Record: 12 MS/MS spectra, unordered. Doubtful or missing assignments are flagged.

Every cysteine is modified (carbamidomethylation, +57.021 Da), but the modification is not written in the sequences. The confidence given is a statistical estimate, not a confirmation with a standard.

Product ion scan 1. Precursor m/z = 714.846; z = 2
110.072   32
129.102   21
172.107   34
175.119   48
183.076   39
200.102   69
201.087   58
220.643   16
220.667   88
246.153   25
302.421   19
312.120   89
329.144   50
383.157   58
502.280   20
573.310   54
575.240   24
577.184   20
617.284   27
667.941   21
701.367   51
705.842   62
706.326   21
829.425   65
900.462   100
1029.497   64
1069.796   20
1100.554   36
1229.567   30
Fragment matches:
a2	172.11
y1	175.12
b2-NH3	183.08
b2	200.10
AE internal	201.09
y2	246.15
b3-NH3	312.12
b3	329.14
b4-NH3	383.16
y4	502.28
y5	573.31
y6	701.37
precursor-H2O²⁺	705.84
precursor-NH3²⁺	706.33
y7	829.43
y8	900.46
y9	1029.50
y10	1100.55
y11	1229.57
First choice: QAEAEAQQAQQAR
Estimated probability: 0.99
Formula: C56H93N21O23

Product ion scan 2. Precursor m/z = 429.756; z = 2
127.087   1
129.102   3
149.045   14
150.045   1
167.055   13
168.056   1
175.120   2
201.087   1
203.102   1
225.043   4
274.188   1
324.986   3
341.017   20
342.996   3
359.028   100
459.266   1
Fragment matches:
y1	175.12
First choice: LDDKVIR
Estimated probability: 0.60

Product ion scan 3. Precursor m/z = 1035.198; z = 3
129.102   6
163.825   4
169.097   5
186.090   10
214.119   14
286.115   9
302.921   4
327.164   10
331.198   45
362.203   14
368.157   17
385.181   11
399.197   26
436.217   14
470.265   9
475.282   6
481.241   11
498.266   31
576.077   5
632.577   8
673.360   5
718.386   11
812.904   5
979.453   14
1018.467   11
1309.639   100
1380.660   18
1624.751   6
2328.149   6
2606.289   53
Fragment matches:
y1-H2O	129.10
AP internal	169.10
b2	214.12
NGN internal	286.12
PTQ internal	327.16
y3	331.20
b4-NH3	368.16
b4	385.18
NGNL internal	399.20
b5-NH3	481.24
b5	498.27
y6	673.36
y13	1309.64
y14	1380.66
y27	2606.29
First choice: VNGNLPTQANVSTALGSVAPPANAADRADPSK
Estimated probability: 0.60

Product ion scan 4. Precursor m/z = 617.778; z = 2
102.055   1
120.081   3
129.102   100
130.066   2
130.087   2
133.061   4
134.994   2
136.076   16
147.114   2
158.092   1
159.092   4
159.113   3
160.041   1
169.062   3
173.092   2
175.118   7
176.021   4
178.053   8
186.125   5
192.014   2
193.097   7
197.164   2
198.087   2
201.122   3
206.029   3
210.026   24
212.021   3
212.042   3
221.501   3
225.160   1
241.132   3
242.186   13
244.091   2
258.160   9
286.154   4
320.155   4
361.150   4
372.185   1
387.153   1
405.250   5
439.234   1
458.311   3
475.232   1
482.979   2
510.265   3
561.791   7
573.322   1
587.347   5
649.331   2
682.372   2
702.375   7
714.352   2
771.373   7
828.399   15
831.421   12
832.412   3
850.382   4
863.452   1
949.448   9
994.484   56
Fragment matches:
a1	102.06
imm(F)	120.08
imm(Y)	136.08
y1-NH3	158.09
b2-H2O	169.06
y1	175.12
b3	244.09
y3	439.23
y4	510.27
y6	714.35
y7	771.37
y8	828.40
First choice: EGGYGGGFATYR
Estimated probability: 0.90
Formula: C55H75N15O18

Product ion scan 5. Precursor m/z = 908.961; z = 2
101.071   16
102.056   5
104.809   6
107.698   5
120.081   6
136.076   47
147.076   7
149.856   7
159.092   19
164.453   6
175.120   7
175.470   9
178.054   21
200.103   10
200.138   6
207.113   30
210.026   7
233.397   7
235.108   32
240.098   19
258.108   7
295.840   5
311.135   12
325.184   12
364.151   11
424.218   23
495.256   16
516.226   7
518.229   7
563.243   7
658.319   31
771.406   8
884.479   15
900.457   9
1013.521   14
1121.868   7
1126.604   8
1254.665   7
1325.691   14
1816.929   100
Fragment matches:
imm(Q)	101.07
imm(E)	102.06
imm(Y)	136.08
QA internal	200.10
a2	207.11
b2	235.11
EQ-H2O internal	240.10
EQ internal	258.11
b3	364.15
y3	424.22
y4	495.26
b5	563.24
y5	658.32
y6	771.41
y7	884.48
precursor-NH3²⁺	900.46
y8	1013.52
y9	1126.60
y10	1254.67
y11	1325.69
First choice: YAEQAQLELIYANYK
Estimated probability: 0.99
Formula: C84H125N19O26

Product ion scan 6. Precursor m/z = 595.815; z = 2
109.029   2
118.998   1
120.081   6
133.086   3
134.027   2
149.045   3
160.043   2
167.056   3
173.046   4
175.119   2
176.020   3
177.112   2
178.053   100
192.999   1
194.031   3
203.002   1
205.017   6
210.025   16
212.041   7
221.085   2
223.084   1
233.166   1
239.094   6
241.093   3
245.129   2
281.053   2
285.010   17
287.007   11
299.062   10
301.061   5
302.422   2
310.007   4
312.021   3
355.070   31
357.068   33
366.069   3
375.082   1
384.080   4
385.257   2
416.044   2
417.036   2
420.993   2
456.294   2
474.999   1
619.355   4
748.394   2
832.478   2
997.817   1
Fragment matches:
imm(F)	120.08
y1	175.12
y3	385.26
y4	456.29
y5	619.36
y6	748.39
First choice: [Gln->pyro-Glu]-QAFLEYAPLR
Estimated probability: 0.90
Formula: C57H83N13O15

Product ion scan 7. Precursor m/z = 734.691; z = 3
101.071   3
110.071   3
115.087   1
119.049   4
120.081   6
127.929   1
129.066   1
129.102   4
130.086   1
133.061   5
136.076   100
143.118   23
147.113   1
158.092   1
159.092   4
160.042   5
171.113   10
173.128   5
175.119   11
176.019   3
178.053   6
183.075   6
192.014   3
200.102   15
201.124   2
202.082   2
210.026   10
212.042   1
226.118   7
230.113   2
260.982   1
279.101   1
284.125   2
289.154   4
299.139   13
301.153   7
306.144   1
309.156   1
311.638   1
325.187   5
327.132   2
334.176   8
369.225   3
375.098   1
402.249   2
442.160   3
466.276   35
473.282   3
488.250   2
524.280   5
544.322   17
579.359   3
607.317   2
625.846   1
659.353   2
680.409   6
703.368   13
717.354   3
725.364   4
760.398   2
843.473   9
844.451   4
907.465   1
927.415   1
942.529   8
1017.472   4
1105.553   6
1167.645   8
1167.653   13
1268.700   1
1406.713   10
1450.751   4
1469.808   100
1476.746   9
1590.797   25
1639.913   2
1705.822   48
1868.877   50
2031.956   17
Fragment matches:
AG-CO internal	101.07
imm(F)	120.08
AG internal	129.07
imm(Y)	136.08
a2	143.12
y1-NH3	158.09
b2	171.11
y1	175.12
AAG internal	200.10
YY-CO internal	299.14
YY internal	327.13
b3	334.18
y4	402.25
YYD internal	442.16
y5	473.28
y6	544.32
y7	659.35
y14²⁺	703.37
y8	760.40
y9	907.47
y11	1105.55
y15	1476.75
y16	1590.80
y17	1705.82
y18	1868.88
y19	2031.96
First choice: GLYYDNAGSRPTFTDAAGAVR
Estimated probability: 0.99
Formula: C96H144N28O32

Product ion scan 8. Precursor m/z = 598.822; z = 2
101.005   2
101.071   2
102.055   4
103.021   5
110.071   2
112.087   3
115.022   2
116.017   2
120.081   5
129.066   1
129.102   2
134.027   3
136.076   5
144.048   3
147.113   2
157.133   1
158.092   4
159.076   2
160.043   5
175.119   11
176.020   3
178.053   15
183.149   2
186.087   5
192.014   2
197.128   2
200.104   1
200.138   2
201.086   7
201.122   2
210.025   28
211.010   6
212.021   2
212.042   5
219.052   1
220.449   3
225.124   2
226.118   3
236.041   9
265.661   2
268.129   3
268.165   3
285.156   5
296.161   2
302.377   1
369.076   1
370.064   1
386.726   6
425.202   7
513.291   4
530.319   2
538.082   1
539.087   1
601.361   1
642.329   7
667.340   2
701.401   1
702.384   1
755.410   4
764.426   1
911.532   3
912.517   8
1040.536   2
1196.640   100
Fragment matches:
imm(Q)	101.07
imm(E)	102.06
imm(R-NH3)	112.09
y1-NH3	158.09
y1	175.12
a2	197.13
b2	225.12
a3	268.17
b3	296.16
y6²⁺	386.73
b4	425.20
y4-NH3	513.29
y4	530.32
y5-NH3	642.33
b6	667.34
y6-NH3	755.41
precursor	1196.64
First choice: [Gln->pyro-Glu]-QLAELEAQRR
Estimated probability: 0.98
Formula: C50H85N17O17

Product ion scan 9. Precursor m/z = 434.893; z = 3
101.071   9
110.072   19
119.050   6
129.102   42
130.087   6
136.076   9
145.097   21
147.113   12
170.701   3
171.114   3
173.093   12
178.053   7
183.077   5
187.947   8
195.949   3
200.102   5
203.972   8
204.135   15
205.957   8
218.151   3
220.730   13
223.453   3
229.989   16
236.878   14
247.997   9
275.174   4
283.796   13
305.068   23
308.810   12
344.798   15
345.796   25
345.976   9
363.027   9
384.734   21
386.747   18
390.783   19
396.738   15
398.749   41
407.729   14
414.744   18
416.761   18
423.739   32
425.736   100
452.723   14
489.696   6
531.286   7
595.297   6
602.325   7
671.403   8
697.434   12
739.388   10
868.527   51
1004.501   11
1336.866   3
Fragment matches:
imm(Q)	101.07
imm(H)	110.07
y1-H2O	129.10
y1-NH3	130.09
y1	147.11
b2	171.11
y2	204.14
y3	275.17
y6	531.29
y13²⁺	595.30
y7	602.33
y8	739.39
y11	1004.50
First choice: LGQGAHHAAGQAGK
Estimated probability: 0.90
Formula: C54H87N21O17 | Protein: Suprabasin (SBSN, Q6UWP8) | Protein's organism: Homo sapiens

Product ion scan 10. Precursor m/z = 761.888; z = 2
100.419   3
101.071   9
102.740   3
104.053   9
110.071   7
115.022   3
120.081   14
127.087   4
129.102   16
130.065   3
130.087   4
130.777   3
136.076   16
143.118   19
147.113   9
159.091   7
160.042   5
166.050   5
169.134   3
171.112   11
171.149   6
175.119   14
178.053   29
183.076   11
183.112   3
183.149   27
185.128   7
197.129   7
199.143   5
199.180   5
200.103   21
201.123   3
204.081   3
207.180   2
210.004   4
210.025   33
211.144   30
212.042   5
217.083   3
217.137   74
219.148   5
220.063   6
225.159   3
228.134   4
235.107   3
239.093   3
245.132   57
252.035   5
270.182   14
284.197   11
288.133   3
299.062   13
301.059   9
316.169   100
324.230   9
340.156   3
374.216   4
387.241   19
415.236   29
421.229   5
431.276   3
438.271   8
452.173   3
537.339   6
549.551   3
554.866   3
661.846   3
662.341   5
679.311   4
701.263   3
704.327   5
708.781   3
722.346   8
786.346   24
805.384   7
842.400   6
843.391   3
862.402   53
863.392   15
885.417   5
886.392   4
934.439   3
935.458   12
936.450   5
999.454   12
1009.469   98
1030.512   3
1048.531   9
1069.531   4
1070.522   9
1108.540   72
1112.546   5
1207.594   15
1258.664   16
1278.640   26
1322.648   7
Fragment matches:
imm(Q)	101.07
imm(M)	104.05
imm(F)	120.08
AV-CO internal	143.12
AV internal	171.11
VV-CO internal	171.15
y1	175.12
IA internal	185.13
VV internal	199.14
QA internal	200.10
SE internal	217.08
a2	217.14
b2	245.13
AVV internal	270.18
IAV internal	284.20
b3	316.17
y3	374.22
a4	387.24
b4	415.24
y6	704.33
y7	805.38
y8	862.40
y9	1009.47
y10	1108.54
y11	1207.59
y12	1278.64
First choice: MIAVVFGTNSEQAR
Estimated probability: 0.99
Formula: C65H107N19O21S

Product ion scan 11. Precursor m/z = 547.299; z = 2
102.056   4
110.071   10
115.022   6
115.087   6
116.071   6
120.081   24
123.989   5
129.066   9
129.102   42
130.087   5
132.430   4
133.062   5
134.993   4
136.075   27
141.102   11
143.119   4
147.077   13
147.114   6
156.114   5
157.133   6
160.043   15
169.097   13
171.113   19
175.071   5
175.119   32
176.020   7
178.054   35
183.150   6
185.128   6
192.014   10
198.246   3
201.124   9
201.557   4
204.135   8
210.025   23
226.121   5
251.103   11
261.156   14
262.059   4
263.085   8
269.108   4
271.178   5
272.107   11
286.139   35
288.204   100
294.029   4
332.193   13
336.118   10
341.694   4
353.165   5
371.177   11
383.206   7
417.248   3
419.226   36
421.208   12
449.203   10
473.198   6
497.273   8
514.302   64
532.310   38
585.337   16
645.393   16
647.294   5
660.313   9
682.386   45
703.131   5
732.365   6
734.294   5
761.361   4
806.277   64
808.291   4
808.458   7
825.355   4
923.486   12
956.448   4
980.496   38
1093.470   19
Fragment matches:
y1-H2O	129.10
y1-NH3	130.09
imm(Y)	136.08
a2	143.12
y1	147.11
b2	171.11
y2	204.14
y3	261.16
b3	286.14
y4	332.19
GDY internal	336.12
y5	419.23
a4	421.21
b4	449.20
y6-H2O	514.30
y6	532.31
y7	645.39
y8	808.46
y9	923.49
y10	980.50
First choice: IGDYIISAGGK
Estimated probability: 0.99
Formula: C49H80N12O16

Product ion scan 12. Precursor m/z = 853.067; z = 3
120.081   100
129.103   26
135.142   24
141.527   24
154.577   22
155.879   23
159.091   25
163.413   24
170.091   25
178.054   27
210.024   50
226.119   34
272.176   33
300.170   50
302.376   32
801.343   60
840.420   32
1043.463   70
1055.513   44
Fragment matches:
imm(F)	120.08
imm(W)	159.09
PQ internal	226.12
y6	801.34
b7	840.42
y8	1043.46
b10	1055.51
First choice: KPDDWVVGGTPQSFEIYGCM[Oxidation]VR
Estimated probability: 0.60

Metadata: Proteolytic enzyme: trypsin. Run on Orbitrap Fusion. Multiply charged fragments may be listed at their singly charged m/z, since the data were charge-deconvoluted.